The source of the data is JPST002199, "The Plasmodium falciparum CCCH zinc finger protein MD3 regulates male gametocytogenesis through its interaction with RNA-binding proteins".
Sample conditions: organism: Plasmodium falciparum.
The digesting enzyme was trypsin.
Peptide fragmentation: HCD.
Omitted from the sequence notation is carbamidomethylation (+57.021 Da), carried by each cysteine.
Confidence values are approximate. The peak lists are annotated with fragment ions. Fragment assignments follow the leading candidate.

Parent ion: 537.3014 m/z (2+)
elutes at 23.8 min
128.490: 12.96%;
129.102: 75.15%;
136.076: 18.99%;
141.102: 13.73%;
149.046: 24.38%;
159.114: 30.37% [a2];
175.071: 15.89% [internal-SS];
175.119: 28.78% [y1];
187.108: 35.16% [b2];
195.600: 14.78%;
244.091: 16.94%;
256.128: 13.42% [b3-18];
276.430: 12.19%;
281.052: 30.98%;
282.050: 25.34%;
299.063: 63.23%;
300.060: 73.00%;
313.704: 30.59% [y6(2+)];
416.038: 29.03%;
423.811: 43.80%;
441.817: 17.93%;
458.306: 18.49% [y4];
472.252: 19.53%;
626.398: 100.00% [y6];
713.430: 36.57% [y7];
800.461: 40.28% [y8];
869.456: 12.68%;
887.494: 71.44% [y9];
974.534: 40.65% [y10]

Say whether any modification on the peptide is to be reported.
No, none to report.

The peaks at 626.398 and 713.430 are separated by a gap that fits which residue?
Measured gap 87.032 versus residue mass 87.032: a match to serine (S).

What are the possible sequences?
VSSSSPALGIR
Assignment confidence: high, 99%